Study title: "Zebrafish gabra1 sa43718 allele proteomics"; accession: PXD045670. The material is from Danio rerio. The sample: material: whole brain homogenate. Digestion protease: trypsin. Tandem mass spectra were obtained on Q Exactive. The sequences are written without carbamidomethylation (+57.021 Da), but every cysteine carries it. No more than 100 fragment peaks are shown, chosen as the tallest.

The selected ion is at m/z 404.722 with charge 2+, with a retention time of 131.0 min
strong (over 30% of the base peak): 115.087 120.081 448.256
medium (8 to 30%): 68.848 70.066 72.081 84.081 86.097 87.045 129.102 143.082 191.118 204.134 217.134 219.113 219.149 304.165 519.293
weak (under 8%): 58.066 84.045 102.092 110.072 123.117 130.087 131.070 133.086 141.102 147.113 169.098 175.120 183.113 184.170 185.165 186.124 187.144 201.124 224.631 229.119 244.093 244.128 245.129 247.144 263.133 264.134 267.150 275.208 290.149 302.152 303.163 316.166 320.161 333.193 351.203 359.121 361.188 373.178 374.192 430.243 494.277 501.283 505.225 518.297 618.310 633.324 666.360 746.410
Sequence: AAFAPFGK 99%
Modified residues: none
Molecular formula: C40H57N9O9
Calculated mass: 807.4279 Da
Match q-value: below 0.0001
Neutral mass: 807.429 Da
Peak labels: 70.066 imm. P | 84.081 imm. K-NH3 | 115.087 a2 | 120.081 imm. F | 129.102 y1-H2O | 130.087 y1-NH3 | 141.102 internal AP-CO | 143.082 b2 | 147.113 y1 | 169.098 internal AP | 186.124 y2-H2O | 191.118 internal AF-CO | 204.134 y2 | 217.134 internal PF-CO | 219.113 internal AF | 224.631 y4(2+) | 245.129 internal PF | 290.149 b3 | 302.152 internal PFG | 316.166 internal FAP | 333.193 y3-H2O | 351.203 y3 | 361.188 b4 | 430.243 y4-H2O | 448.256 y4 | 519.293 y5 | 666.360 y6